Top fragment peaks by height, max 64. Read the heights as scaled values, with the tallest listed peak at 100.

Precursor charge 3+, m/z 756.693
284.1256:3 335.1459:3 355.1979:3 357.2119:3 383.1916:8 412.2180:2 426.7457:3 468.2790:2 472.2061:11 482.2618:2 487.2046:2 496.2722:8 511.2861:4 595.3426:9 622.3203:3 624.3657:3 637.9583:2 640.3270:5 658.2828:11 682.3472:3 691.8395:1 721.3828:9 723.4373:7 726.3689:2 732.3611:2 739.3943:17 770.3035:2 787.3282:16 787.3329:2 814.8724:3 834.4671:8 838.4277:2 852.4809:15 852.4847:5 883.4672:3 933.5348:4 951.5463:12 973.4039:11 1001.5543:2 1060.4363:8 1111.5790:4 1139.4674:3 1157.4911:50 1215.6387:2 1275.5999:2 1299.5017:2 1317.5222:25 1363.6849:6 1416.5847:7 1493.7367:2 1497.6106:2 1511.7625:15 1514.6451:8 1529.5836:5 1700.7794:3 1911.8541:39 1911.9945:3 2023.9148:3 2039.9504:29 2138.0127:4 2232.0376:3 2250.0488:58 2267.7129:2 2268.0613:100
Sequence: EVKPDAVIVC[Carbamidomethyl]PSWEWHC[Carbamidomethyl]R - firm
Modified residues: carbamidomethylation on C10 and carbamidomethylation on C17 | Elemental formula: C101H150N28O28S2 | Monoisotopic mass: 2267.0616 Da | Explained intensity: 72% | Bonds covered: 13 of 17 | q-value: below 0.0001 | Protein: Glycosyl hydrolase family 109 protein 1 (Amuc_0017, B2UL75) | Protein positions: 143-160 | Organism: Akkermansia muciniphila | Neutral mass: 2267.057 Da | Order taken from the database: E1-V2, P4-A6, C17-R18
Fragment ions: 335.1459 is y2+, 357.2119 is b3+, 383.1916 is int PDAV, 412.2180 is int KPDA, 426.7457 is b8++, 472.2061 is y3+, 487.2046 is y6++, 496.2722 is int PDAVI, 595.3426 is int PDAVIV, 622.3203 is b6-H2O+, 637.9583 is y15+++, 640.3270 is b6+, 658.2828 is y4+, 721.3828 is b7-H2O+, 732.3611 is b13-H2O++, 739.3943 is b7+, 770.3035 is y5-NH3+, 787.3282 is y5+, 814.8724 is y12++, 834.4671 is b8-H2O+, 852.4809 is b8+, 933.5348 is b9-H2O+, 951.5463 is b9+, 973.4039 is y6+, 1060.4363 is y7+, 1111.5790 is b10+, 1157.4911 is y8+, 1299.5017 is y9-H2O+, 1317.5222 is y9+, 1416.5847 is y10+, 1911.8541 is y15+, 2039.9504 is y16+, 2268.0613 is precursor+

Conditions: The sample is from Akkermansia muciniphila ATCC BAA-835. Sample conditions: strain: ATCC BAA-835; treatment: monoculture; medium: BHI base medium; material: cell pellet; time: 24 h. Enzymatic digestion was performed using trypsin. For these measurements the instrument was timsTOF Pro.